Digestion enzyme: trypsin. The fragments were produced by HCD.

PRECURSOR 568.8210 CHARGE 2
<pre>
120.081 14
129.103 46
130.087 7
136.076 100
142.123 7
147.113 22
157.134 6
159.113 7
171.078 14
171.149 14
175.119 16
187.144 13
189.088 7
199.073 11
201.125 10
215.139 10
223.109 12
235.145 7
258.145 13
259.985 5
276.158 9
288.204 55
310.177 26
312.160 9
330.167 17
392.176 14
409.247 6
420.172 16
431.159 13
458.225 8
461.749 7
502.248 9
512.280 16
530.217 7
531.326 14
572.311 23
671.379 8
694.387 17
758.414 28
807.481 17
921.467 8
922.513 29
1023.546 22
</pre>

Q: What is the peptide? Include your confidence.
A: ITDLYKDLR, very high

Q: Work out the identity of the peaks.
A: 136.08 immonium Y | 288.20 y2 | 922.51 y7 | 1023.55 y8 | 694.39 y5 | 330.17 b3 | 807.48 y6 | 175.12 y1 | 512.28 y8^2 | 531.33 y4 | 187.14 a2 | 215.14 b2 | 312.16 b3-H2O | 461.75 y7^2
Another precursor seems to contribute: ESYSVYVYK, 2+, precursor 569.28. Ions: 147.11 y1 | 310.18 y2 | 409.25 y3 | 572.31 y4 | 671.38 y5 | 758.41 y6 | 921.47 y7